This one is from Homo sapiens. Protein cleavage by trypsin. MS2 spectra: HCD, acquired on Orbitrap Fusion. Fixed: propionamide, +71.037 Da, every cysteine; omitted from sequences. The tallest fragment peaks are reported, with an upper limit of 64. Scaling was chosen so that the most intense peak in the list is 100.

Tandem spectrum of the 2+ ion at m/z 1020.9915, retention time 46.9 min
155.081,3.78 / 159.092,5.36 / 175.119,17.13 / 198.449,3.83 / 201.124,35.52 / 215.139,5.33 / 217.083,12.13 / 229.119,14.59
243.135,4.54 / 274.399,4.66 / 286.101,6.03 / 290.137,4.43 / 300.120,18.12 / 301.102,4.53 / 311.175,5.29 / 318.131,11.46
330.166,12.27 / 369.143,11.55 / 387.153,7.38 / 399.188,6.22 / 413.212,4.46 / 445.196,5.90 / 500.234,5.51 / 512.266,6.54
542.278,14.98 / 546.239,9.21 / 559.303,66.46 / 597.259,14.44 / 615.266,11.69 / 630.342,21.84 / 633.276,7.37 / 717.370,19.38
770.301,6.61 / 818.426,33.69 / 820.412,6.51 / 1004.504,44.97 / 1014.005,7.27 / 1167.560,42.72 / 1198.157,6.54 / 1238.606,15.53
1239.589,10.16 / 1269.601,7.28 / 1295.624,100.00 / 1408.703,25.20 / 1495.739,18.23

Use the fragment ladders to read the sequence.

Precursor m/z 1020.9915, charge 2+, neutral mass 2039.968 Da.

y fragments, read from the C-terminus, starting with one water and one proton (19.018):
y1 175.119: +156.101 = R
y(n) 559.303: +384.184 = a stretch of undetermined residues
y(n) 630.342: +71.039 = A
y(n) 717.370: +87.028 = S
y(n) 818.426: +101.056 = T
y(n) 1004.504: +186.078 = W
y(n) 1167.560: +163.056 = Y
y(n) 1238.606: +71.046 = A
y(n) 1295.624: +57.018 = G
y(n) 1408.703: +113.079 = L/I
y(n) 1495.739: +87.036 = S
Gap from the last y ion to MH+: 545.24 = a stretch of undetermined residues

b ladder from the N-terminus, baseline proton = 1.007:
b2 229.119: +228.112 = a mass that would fit D + L/I, or E + V, or M + P
b3 330.166: +101.047 = T
b4 445.196: +115.030 = D
b5 546.239: +101.043 = T
b6 633.276: +87.037 = S

These singly charged ions give only part of the sequence: [gap 228.112]TDTSLGAYWTSA[gap 384.184]R. Mass does not tell L from I, so L stands for either.

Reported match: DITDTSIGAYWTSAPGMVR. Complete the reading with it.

The gap of 228.112 is DI, calculated 228.111.
The gap of 384.184 is PGMV, calculated 384.183.
The peptide's calculated mass is 2039.962 Da.

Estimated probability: 99%
Peak annotations:
175.119  y1
559.303  y5
630.342  y6
717.370  y7
818.426  y8
1004.504  y9
1167.560  y10
1238.606  y11
1295.624  y12
1408.703  y13
1495.739  y14
229.119  b2
330.166  b3
445.196  b4
546.239  b5
633.276  b6
542.278  y5-NH3
615.266  b6-H2O
201.124  a2
155.081  int(PG)
215.139  int(IT)
217.083  int(TD)
300.120  int(TDT-H2O)
318.131  int(TDT)
159.092  Imm-W